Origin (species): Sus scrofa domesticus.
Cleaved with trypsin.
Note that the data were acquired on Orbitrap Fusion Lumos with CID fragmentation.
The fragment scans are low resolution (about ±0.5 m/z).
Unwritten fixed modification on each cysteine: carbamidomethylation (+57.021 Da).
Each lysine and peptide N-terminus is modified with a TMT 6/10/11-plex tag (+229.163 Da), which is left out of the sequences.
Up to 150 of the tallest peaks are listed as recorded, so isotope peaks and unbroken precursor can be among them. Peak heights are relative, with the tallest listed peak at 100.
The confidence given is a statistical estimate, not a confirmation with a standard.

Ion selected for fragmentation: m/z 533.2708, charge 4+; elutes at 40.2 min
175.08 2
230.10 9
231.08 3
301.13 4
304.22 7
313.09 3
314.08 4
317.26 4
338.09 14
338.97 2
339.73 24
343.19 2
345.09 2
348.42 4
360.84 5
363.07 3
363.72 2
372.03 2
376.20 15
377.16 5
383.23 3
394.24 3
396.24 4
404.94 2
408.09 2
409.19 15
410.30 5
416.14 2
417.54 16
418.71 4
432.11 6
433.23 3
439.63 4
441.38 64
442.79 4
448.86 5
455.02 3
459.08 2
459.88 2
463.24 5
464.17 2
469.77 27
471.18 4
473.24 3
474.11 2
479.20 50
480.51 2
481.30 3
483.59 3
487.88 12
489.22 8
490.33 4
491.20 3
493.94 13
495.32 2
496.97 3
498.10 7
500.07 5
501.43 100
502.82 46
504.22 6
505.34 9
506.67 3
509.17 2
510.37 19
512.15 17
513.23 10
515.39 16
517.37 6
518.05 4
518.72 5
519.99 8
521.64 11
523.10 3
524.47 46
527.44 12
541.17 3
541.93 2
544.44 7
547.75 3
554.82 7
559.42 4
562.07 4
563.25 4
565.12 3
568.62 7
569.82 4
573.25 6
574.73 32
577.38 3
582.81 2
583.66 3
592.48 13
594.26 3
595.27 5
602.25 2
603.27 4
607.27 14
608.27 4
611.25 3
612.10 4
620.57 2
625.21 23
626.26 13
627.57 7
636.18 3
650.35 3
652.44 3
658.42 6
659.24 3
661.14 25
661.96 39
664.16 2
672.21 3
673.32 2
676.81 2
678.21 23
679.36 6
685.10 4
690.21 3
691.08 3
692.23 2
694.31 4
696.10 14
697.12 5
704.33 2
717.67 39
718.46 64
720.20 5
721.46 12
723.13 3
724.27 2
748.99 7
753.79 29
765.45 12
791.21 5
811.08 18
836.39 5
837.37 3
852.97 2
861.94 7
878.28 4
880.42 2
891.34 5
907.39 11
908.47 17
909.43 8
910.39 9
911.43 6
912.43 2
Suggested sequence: HEM(+15.99)PPHIYAIADTAYR, good
PTMs: oxidation on M3
Calculated mass: 2129.0567 Da
Share of listed intensity explained: 24%
Bond coverage: 9 of 15
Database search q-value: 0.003
Observed mass: 2129.054 Da
Order taken from the database: H1-H6, I7-Y8
Peak labels: y1 (175.08), y2 (338.09), y3 (409.19), y5 (625.21), y8 (880.42), b6++ (487.88), b9++ (661.14), b10++ (717.67), b11++ (753.79), b11+++ (502.82), b12++ (811.08), b13+++ (574.73), y5-H2O (607.27), y6-H2O (678.21), y12++ or y6 (696.10), y3 isotope (410.30), y5-H2O isotope (608.27), y6-H2O isotope (679.36)